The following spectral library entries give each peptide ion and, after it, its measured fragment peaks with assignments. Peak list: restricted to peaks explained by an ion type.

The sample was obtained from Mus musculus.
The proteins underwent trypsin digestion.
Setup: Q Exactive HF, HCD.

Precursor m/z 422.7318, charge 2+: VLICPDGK
129.1024 943 y1-H2O
130.0867 576 y1-NH3
147.1128 999 y1
185.1650 992 a2
186.1243 182 y2-H2O
187.1076 102 y2-NH3
204.1343 923 y2
213.1597 333 b2
398.2040 143 y4-H2O
416.2144 725 y4
519.2198 453 y5
614.2969 399 y6-H2O
632.3062 553 y6
745.3901 132 y7
Confidence: 99%

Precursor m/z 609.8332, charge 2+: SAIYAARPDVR
112.0874 14 Imm-R-NH3
131.0817 20 a2
136.0758 46 Imm-Y
158.0927 17 y1-NH3
159.0761 22 b2
175.1188 103 y1
244.1660 31 a3
257.1610 36 y2-NH3
272.1605 50 b3
274.1871 999 y2
486.2678 30 y4
506.2647 13 b5
577.2946 14 b6
696.3824 26 y6-NH3
733.3975 32 b7
767.4148 35 y7-NH3
930.4792 53 y8-NH3
945.4780 746 b9
1043.5621 18 y9-NH3
1044.5497 26 b10
Confidence: 99%

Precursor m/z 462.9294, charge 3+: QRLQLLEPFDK
101.0714 131 a1
102.0554 219 Imm-E
120.0811 733 Imm-F
129.1025 392 y1-H2O
130.0866 258 y1-NH3
147.1127 609 y1
244.1302 78 y2-H2O
253.6341 131 y4(2+)
262.1395 508 y2
263.6583 231 b4(2+)
268.1412 91 b2-NH3
320.1994 77 b5(2+)
360.1542 225 int(PFD)
398.2509 170 b3
409.2087 203 y3
486.2674 111 y8-H2O(2+)
498.3154 95 a4
506.2612 999 y4
509.2838 186 b4-NH3
526.3091 723 b4
611.4011 320 a5
617.2922 339 y5-H2O
635.3026 129 y5
639.3940 669 b5
748.3829 156 y6
752.4766 104 b6
Confidence: 99%

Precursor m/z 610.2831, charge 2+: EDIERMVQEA
101.0712 399 Imm-Q
102.0554 596 a1
104.0532 199 Imm-M
201.0868 999 y2-H2O
217.0847 155 a2
227.0658 132 b2-H2O
245.0765 259 b2
329.1451 303 y3-H2O
559.2640 186 y5-H2O
625.2932 313 b5-H2O
643.3062 148 b5
733.3596 201 y6
756.3274 260 b6-H2O
774.3366 222 b6
845.4148 284 a7
855.4018 423 b7-H2O
862.4106 169 y7
873.4140 411 b7
973.4710 186 a8
975.4953 137 y8
983.4626 226 b8-H2O
1001.4698 411 b8
Confidence: 99%

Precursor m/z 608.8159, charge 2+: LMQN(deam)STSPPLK
101.0714 339 Imm-Q
104.0534 160 Imm-M
129.1022 317 y1-H2O
130.0864 222 y1-NH3
147.1127 446 y1
217.1368 753 a2
245.1327 180 b2
454.3023 999 y4
477.7477 532 y9-H2O(2+)
541.3351 195 y5
642.3797 126 y6
729.4067 258 y7
844.4395 631 y8
955.4774 445 y9-NH3
972.4933 239 y9
Confidence: 95%